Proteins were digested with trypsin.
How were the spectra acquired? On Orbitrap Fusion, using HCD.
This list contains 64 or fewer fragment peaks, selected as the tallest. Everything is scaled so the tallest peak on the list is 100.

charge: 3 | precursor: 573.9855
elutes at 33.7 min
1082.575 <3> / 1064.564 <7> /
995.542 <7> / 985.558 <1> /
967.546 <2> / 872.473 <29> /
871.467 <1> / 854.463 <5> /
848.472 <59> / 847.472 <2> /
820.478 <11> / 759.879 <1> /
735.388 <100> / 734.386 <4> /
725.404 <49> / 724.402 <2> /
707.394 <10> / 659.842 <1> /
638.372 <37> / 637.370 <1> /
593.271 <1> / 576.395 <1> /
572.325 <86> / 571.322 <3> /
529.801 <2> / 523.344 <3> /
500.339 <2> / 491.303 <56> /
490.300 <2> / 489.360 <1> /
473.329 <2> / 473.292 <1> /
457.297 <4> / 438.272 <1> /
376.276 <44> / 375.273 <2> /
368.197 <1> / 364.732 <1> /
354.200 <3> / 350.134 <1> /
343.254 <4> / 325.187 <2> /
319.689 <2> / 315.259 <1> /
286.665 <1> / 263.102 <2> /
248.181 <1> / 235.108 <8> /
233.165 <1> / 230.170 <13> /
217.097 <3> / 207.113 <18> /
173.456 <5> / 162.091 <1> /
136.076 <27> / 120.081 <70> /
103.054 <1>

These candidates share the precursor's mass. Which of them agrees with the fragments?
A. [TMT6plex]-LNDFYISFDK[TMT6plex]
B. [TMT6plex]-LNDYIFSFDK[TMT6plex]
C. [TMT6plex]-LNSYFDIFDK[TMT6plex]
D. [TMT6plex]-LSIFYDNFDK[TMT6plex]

Option B.

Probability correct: 99%
Fragment annotation:
y1 376.28
y2 491.30
y3 638.37
y3^2+ 319.69
y4 725.40
y5 872.47
y6 985.56
b1 343.25
b2 457.30
b3 572.33
b4 735.39
b5 848.47
b6 995.54
b7 1082.58
y2-H2O 473.29
y4-H2O 707.39
y4-H2O^2+ 354.20
y5-H2O 854.46
y6-H2O 967.55
b7-H2O 1064.56
a1 315.26
a5 820.48
internal-FS-CO 207.11
internal-FS-H2O 217.10
internal-FS 235.11
internal-FD 263.10
internal-SFD 350.13
immonium F 120.08
immonium Y 136.08
whole tag 230.17